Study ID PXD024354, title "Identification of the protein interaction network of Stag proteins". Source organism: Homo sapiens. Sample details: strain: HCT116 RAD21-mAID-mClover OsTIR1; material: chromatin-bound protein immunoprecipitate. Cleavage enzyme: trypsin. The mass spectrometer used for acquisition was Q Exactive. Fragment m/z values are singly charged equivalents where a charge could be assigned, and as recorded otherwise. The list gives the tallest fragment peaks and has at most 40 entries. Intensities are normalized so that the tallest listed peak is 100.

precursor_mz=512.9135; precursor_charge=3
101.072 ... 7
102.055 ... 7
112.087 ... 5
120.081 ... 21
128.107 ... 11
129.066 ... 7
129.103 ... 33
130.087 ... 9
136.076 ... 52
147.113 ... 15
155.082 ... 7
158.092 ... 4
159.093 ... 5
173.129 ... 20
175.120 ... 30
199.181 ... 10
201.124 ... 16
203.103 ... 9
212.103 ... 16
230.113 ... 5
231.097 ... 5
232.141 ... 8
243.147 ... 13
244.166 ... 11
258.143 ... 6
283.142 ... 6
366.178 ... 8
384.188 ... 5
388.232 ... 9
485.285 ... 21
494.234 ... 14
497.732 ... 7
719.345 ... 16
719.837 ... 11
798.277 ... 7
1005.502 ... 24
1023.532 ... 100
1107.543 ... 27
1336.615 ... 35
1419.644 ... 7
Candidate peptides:
1. VTNDISPESSPGVGR and a sodium ion in place of a proton (+21.982 Da), position not fixed by the fragments [high]
Protein match: Pericentriolar material 1 protein (PCM1, Q15154)
Location: 60-74
Neutral mass: 1535.719 Da
Peaks accounted for:
* 112.087 = imm. R-NH3
* 158.092 = y1-NH3
* 173.129 = a2
* 175.120 = y1
* 201.124 = b2
* 232.141 = y2
* 243.147 = y5++
* 388.232 = y4
* 485.285 = y5
* 497.732 = y10++
* 1107.543 = y11
* 1336.615 = y13
* 1419.644 = y14-H2O